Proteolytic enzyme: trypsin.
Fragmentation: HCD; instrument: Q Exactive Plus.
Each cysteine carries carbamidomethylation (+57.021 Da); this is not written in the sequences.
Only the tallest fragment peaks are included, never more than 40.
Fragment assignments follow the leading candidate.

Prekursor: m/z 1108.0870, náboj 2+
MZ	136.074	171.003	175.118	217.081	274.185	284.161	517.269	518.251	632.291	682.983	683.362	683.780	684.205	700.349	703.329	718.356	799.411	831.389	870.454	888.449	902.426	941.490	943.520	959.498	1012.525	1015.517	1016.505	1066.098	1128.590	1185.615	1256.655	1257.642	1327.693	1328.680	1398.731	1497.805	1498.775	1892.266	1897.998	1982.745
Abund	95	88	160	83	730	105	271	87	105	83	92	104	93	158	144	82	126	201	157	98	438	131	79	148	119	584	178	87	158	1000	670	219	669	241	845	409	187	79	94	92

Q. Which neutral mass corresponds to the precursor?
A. 2214.159 Da, obtained as 2 × (m/z − 1.00728).

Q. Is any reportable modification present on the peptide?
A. The answer is no.

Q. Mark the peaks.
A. 175.118 = y1 +R, 274.185 = y2 +V, 517.269 = y5 +AGD, 632.291 = y6 +D, 703.329 = y7 +A, 831.389 = y8 +Q, 902.426 = y9 +A, 1015.517 = y10 +I, 1128.590 = y11 +I, 1185.615 = y12 +G, 1256.655 = y13 +A, 1327.693 = y14 +A, 1398.731 = y15 +A, 1497.805 = y16 +V, 518.251 = b5, 718.356 = b7 +SL, 888.449 = b9 +VA, 959.498 = b10 +A, 284.161 = b3-H2O, 700.349 = b7-H2O, 799.411 = b8-H2O, 870.454 = b9-H2O, 941.490 = b10-H2O, 1012.525 = b11-H2O, 217.081 = internal-TD

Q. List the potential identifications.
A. STLTDSLVAAAGIIAQADAGDVR (0.99)

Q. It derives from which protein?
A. Tr-type G domain-containing protein (AXG93_1040s1360, A0A176VGF7), residues 33 to 55.

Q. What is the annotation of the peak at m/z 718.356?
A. m/z 718.356 is labelled b7, which refers to the first 7 residues (STLTDSL), charge 1+.